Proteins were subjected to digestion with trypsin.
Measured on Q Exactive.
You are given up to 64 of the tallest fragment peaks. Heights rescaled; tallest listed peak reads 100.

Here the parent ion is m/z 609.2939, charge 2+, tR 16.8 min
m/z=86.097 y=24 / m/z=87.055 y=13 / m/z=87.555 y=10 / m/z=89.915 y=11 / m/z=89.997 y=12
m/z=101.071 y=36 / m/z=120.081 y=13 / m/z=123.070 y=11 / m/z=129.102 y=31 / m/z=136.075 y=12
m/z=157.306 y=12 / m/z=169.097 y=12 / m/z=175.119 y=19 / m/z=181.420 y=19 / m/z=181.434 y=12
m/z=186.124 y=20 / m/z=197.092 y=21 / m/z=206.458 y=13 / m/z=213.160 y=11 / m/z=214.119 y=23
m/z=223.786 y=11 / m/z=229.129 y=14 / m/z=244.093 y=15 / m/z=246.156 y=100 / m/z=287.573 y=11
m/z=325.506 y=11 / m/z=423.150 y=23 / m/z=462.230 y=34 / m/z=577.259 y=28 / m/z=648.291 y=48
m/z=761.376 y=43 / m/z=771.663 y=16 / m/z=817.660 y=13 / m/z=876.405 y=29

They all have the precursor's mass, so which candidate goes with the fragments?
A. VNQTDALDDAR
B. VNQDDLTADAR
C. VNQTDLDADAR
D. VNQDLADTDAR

Option D: VNQDLADTDAR.

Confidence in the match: 0.99
Annotated peaks: y1+ 175.119 | y2+ 246.156 | y4+ 462.230 | y5+ 577.259 | y6+ 648.291 | y7+ 761.376 | y8+ 876.405 | b2+ 214.119 | y2-NH3+ 229.129 | b2-NH3+ 197.092 | a2+ 186.124 | int. QD 244.093 | immonium L/I 86.097 | immonium N 87.055 | immonium Q 101.071